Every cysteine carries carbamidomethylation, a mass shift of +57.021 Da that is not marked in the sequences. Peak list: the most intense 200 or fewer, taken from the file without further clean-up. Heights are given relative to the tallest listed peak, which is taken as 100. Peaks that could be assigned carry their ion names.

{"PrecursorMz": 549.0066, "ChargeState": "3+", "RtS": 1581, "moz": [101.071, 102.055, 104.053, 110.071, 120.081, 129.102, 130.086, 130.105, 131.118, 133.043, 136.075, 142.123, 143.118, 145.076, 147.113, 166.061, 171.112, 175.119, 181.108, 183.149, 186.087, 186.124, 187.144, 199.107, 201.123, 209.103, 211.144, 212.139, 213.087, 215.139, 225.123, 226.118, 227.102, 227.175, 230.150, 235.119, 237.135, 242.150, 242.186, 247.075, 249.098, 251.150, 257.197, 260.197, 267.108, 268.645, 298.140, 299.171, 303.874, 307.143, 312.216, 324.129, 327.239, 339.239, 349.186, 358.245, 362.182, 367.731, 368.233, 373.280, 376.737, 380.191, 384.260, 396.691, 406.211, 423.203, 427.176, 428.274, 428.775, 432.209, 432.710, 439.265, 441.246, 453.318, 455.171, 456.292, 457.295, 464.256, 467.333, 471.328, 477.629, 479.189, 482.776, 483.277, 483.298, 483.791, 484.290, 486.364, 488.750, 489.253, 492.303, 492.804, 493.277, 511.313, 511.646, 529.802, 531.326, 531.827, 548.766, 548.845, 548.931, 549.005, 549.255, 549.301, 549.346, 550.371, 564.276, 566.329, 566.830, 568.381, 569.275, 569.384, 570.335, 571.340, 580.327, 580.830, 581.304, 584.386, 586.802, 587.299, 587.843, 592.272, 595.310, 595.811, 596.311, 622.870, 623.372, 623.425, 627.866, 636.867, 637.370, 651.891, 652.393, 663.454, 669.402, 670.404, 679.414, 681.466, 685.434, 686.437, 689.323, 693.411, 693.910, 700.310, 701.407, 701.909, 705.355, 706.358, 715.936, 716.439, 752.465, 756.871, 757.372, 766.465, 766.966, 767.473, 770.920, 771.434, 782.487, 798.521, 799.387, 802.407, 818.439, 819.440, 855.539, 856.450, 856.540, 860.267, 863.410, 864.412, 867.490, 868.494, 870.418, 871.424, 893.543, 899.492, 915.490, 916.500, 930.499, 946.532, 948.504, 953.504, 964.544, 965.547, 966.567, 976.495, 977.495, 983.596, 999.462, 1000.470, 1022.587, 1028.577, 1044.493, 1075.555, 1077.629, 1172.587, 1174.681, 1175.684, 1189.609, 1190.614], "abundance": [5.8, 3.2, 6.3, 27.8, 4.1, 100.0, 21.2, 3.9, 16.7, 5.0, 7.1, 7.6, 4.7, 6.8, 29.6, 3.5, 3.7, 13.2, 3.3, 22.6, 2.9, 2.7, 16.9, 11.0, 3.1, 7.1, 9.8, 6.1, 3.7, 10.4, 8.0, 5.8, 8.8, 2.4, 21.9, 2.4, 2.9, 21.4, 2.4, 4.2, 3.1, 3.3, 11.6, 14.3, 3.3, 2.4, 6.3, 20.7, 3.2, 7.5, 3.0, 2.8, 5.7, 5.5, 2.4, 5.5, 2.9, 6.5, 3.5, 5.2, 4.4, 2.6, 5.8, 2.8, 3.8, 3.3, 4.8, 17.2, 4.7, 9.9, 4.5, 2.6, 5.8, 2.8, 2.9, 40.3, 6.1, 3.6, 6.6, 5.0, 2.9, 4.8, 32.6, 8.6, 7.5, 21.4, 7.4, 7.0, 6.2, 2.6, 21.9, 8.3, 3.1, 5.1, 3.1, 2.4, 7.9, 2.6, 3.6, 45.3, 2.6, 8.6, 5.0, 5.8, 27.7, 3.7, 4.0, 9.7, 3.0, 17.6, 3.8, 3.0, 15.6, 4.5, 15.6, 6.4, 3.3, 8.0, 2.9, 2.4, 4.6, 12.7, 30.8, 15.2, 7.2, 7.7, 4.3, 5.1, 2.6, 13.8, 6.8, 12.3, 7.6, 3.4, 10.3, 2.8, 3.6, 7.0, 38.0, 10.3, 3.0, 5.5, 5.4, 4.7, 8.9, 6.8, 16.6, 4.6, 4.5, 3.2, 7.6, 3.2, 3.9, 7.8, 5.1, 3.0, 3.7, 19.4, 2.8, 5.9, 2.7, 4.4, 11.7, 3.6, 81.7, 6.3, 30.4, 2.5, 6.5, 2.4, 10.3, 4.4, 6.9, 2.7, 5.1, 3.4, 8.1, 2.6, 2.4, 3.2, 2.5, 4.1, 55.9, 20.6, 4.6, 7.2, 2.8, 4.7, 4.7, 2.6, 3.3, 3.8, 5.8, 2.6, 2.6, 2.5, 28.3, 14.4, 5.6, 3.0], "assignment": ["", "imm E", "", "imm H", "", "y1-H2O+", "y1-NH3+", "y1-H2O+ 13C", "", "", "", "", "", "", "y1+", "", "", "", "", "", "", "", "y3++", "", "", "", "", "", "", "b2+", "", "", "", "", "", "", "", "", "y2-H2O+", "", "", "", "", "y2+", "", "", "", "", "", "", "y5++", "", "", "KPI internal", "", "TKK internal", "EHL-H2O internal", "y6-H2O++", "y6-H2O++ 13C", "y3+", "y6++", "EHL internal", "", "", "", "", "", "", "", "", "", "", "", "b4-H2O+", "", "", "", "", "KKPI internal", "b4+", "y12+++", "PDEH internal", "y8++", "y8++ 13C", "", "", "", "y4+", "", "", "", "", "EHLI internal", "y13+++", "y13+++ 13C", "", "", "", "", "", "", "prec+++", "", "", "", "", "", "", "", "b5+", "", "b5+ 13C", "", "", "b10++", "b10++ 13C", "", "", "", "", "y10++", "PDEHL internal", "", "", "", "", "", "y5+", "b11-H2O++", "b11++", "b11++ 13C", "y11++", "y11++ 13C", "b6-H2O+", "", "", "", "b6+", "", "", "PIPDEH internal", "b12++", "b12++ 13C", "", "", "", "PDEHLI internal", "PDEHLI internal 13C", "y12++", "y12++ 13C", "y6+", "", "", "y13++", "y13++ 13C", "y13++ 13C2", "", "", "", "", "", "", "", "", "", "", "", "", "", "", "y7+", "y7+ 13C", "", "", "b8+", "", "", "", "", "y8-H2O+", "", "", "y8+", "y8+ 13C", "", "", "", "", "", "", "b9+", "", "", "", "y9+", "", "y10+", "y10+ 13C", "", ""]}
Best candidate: ITKKPIPDEHLILK (very strong, 99%)
Share of listed intensity explained: 39%; Backbone bonds with an ion: 13 of 13; From protein: Protein transport protein Sec31A (SEC31A, O94979); Protein's organism: Homo sapiens
Probably co-isolated: NEHRPASALVNPLAR, 3+, precursor 548.97. Ions: y1+ 175.119, y4+ 456.292, y5+ 570.335, y6+ 669.402, y7+ 782.487, b8+ 863.410, b9+ 976.495, b11+ 1189.609

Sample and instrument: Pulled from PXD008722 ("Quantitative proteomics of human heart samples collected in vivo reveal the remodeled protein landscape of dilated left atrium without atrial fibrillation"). Sampled organism(s): Homo sapiens. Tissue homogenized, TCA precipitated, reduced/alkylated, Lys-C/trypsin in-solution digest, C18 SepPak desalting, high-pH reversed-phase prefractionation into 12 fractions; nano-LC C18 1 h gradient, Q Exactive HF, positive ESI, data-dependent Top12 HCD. Experimental condition: material: right atrium biopsy; clinical group: mitral valve regurgitation; fraction: 10. The protein sample was treated with trypsin for digestion. The technique used to fragment the peptides was HCD.